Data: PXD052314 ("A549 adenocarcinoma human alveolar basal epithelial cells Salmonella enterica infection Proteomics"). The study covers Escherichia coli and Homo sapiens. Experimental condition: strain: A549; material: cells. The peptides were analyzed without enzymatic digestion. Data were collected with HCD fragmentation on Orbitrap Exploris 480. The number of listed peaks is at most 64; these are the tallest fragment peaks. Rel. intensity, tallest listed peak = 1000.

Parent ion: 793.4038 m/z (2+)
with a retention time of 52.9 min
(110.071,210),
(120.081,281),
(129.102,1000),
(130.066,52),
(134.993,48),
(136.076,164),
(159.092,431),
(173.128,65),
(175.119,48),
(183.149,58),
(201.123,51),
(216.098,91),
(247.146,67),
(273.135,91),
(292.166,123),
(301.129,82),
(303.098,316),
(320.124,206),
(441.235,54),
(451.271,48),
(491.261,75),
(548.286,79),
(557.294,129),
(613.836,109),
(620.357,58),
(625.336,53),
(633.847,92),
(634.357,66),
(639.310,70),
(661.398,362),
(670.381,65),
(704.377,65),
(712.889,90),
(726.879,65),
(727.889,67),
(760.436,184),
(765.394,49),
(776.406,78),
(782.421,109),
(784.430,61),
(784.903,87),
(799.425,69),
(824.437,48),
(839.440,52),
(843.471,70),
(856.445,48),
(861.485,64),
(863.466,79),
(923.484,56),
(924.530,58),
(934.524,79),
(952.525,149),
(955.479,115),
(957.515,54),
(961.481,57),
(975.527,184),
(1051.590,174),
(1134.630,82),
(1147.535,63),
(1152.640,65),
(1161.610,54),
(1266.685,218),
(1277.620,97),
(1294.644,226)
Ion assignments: 110.071 (imm H); 136.076 (imm Y); 159.092 (imm W); 292.166 (b2); 320.124 (y2); 625.336 (b11-NH3^2); 633.847 (b11^2); 639.310 (y11-NH3^2); 726.879 (b12^2); 1051.590 (b9); 1134.630 (b10-H2O); 1152.640 (b10); 1266.685 (b11); 1277.620 (y11-NH3); 1294.644 (y11)
Proposed sequence: KYPIEHGIITNWD
Confidence in the match: 99%
Monoisotopic mass: 1584.7936 Da
Error: -0.4 ppm
Matched intensity: 30%
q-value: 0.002
Observed mass: 1584.793 Da